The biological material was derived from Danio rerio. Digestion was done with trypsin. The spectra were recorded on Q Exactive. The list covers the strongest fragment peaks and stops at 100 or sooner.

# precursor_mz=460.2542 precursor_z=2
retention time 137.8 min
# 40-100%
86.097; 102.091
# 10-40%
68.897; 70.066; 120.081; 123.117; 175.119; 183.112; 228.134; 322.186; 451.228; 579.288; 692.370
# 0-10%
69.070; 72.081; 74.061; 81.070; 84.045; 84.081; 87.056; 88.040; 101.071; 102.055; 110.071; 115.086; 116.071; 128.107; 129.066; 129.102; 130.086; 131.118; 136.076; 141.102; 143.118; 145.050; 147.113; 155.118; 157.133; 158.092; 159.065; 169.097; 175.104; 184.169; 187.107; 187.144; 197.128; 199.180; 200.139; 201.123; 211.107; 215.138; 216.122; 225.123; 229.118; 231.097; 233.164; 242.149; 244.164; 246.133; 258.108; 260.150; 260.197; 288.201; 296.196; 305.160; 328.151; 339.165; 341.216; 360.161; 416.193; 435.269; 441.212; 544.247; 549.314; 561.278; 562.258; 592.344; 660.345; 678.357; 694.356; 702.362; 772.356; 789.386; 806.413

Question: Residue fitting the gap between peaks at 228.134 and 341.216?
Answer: The gap amounts to 113.082; the matching residue is leucine or isoleucine (L/I) at residue mass 113.084.

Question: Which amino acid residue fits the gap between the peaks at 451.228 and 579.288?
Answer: The gap amounts to 128.060; the matching residue is glutamine (Q) at residue mass 128.059.

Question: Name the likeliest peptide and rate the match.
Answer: LNLQEFR [0.99]

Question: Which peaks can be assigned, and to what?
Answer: 84.045 Imm-E-H2O, 86.097 Imm-L/I, 87.056 Imm-N, 101.071 Imm-Q, 102.055 Imm-E, 120.081 Imm-F, 158.092 y1-NH3, 175.119 y1, 200.139 a2, 211.107 b2-NH3, 228.134 b2, 305.160 y2-NH3, 322.186 y2, 341.216 b3, 451.228 y3, 561.278 y4-H2O, 562.258 y4-NH3, 579.288 y4, 692.370 y5, 789.386 y6-NH3, 806.413 y6

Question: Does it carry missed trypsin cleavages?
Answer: No.

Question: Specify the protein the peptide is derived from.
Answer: Calpain-3 (capn3a, A0A8M6Z1H5), residues 616 to 622.

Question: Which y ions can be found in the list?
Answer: y1, y2, y3, y4, y5 and y6.

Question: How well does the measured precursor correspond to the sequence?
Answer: m/z (calc) = 460.2534; error = +1.7 ppm.